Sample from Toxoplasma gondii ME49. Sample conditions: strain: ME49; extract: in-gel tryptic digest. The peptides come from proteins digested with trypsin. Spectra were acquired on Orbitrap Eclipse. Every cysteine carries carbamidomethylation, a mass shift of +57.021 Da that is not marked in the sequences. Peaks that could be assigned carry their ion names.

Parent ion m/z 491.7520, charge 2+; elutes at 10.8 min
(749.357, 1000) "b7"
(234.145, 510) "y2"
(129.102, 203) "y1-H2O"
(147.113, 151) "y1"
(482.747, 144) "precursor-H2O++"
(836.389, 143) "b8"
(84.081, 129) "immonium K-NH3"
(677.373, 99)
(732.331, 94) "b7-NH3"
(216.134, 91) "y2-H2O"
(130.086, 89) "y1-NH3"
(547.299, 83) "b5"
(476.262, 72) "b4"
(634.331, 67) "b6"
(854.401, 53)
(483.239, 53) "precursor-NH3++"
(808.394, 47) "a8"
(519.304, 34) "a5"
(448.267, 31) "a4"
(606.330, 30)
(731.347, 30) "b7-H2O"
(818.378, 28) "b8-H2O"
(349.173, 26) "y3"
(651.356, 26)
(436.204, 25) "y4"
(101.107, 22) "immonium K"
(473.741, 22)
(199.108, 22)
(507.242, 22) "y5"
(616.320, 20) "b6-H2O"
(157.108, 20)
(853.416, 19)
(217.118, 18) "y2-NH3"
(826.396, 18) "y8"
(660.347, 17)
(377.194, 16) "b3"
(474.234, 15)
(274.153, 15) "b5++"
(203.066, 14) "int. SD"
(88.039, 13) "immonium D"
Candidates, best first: {"RGYVASDSK": "99%"}
PTMs: none; Elemental formula: C41H67N13O15; Calculated mass: 981.4880 Da; Intensity explained: 91%; Protein's organism: Toxoplasma gondii; Measured neutral mass: 981.489 Da